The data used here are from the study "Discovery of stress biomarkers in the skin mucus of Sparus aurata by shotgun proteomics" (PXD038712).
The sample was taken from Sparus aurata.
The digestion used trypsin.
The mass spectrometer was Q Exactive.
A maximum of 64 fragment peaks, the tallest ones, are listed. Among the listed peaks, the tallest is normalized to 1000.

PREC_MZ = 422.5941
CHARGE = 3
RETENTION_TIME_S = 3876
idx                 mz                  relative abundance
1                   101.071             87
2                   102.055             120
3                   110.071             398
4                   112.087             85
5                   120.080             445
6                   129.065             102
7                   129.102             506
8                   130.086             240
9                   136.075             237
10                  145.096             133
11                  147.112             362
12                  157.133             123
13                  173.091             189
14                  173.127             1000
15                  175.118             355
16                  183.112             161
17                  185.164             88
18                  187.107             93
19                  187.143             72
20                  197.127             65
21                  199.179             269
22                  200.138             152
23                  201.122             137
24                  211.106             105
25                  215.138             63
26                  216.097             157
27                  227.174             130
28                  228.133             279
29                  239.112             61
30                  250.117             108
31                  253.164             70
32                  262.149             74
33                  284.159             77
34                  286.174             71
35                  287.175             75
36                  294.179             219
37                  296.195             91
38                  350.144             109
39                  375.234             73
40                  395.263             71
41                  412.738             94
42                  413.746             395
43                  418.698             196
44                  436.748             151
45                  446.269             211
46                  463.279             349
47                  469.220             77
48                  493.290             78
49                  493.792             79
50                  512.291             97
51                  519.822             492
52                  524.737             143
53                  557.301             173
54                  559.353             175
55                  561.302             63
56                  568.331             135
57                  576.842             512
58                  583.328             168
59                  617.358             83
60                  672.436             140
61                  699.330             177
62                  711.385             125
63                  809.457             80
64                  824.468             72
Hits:
#1 LNLVIRPVGER (99%)
Precursor error: -0.9 ppm
Share of listed intensity explained: 28%
Bond coverage: 6 of 10
Species: Sparus aurata
Neutral mass: 1264.760 Da
Ions assigned: 102.055 [imm. E], 112.087 [imm. R-17], 175.118 [y1], 200.138 [a2], 211.106 [b2-17], 228.133 [b2], 413.746 [y7(2+)], 463.279 [y8(2+)], 519.822 [y9(2+)], 557.301 [y5], 568.331 [y10-17(2+)], 576.842 [y10(2+)], 809.457 [y7-17]